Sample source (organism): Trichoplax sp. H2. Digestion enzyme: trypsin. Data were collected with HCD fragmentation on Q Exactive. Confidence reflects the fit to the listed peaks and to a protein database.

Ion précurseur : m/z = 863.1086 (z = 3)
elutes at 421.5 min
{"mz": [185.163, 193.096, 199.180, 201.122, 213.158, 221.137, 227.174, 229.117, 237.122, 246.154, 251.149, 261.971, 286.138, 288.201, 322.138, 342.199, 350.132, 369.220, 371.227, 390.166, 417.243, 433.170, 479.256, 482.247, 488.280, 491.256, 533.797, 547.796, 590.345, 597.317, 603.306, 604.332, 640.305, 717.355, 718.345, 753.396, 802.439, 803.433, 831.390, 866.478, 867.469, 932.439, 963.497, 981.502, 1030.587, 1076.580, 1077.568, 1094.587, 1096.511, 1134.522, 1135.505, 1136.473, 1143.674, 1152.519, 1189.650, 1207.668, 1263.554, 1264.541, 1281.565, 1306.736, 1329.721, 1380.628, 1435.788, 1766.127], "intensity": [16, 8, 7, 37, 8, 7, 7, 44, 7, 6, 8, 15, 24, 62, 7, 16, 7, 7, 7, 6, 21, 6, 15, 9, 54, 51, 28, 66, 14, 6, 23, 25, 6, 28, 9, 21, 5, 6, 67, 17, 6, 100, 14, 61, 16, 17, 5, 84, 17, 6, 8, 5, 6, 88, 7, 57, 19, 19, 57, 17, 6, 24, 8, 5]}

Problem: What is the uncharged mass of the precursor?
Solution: 2586.304 Da, from (m/z − 1.00728) × 3.

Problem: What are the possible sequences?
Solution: EM(ox)LIHLIDLLVEGYTNNDAEIR - 0.99

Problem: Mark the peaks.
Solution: 185.16 -> int LV-CO; 199.18 -> int LI-CO; 201.12 -> int ID-CO; 213.16 -> int LV; 227.17 -> int LI; 229.12 -> int ID; 251.15 -> int IH; 286.14 -> int VEG; 288.20 -> y(2)+; 322.14 -> int GYT; 342.20 -> int LID; 350.13 -> int EGY; 390.17 -> b(3)+; 417.24 -> y(3)+; 479.26 -> int HLID; 482.25 -> b(8)-H2O++; 488.28 -> y(4)+; 491.26 -> b(8)++; 547.80 -> b(9)++; 603.31 -> y(5)+; 604.33 -> b(10)++; 640.31 -> b(5)+; 717.36 -> y(6)+; 753.40 -> b(6)+; 831.39 -> y(7)+; 866.48 -> b(7)+; 932.44 -> y(8)+; 963.50 -> b(8)-H2O+; 981.50 -> b(8)+; 1030.59 -> b(9)-CH4SO+; 1076.58 -> b(9)-H2O+; 1094.59 -> b(9)+; 1134.52 -> y(10)-H2O+; 1135.51 -> y(10)-NH3+; 1143.67 -> b(10)-CH4SO+; 1152.52 -> y(10)+; 1189.65 -> b(10)-H2O+; 1207.67 -> b(10)+; 1263.55 -> y(11)-H2O+; 1264.54 -> y(11)-NH3+; 1281.57 -> y(11)+; 1306.74 -> b(11)+; 1380.63 -> y(12)+; 1435.79 -> b(12)+

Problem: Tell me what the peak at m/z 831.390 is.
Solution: m/z: 831.390 | Ion: y(7)+ | Description: the last 7 residues (NNDAEIR), charge 1+